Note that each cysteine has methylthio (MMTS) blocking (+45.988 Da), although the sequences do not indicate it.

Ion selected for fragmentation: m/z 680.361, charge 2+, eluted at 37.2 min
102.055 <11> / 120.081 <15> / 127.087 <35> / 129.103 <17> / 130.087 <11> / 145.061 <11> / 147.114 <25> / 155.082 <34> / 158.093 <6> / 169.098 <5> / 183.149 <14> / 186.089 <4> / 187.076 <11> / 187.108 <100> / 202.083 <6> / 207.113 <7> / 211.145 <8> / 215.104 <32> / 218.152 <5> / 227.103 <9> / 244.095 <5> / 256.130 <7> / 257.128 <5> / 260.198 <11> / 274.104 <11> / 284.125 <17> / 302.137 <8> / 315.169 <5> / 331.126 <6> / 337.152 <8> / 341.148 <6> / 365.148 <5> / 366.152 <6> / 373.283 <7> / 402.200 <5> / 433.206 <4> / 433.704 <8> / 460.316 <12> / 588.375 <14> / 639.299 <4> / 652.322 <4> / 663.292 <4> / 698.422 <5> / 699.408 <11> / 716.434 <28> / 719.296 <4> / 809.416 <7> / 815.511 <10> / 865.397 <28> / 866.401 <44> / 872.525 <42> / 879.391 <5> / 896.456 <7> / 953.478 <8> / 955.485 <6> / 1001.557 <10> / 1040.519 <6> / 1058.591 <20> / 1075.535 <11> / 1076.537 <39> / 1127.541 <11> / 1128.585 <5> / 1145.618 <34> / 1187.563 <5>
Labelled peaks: 147.114 (y1 +K) | 260.198 (y2 +L) | 373.283 (y3 +L) | 460.316 (y4 +S) | 588.375 (y5 +Q) | 716.434 (y6 +Q) | 872.525 (y8 +GV) | 1058.591 (y10 +GE) | 1145.618 (y11 +S) | 215.104 (b2 +DV) | 302.137 (b3 +S) | 129.103 (y1-H2O) | 130.087 (y1-NH3) | 698.422 (y6-H2O) | 699.408 (y6-NH3) | 284.125 (b3-H2O) | 341.148 (b4-H2O) | 187.108 (a2) | 145.061 (int(SG)) | 244.095 (int(GEG)) | 257.128 (int(QQ)) | 274.104 (int(SGE)) | 331.126 (int(SGEG)) | 102.055 (immonium E)
First choice: DVSGEGVQQSLLK, very strong
Modified residues: none
Formula: C57H98N16O22
Calculated monoisotopic mass: 1358.7042 Da
Share of listed intensity explained: 51%
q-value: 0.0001
Taxon: Saccharomyces cerevisiae
Neutral mass: 1358.707 Da
Residues whose order the peaks leave open: D1-V2, G4-E5, G6-V7

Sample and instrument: Sample origin: Saccharomyces cerevisiae. Conditions of this sample: material: mitochondria; method: Orbitrap Exploris 480, DDA positive mode. Enzyme used for proteolysis: trypsin.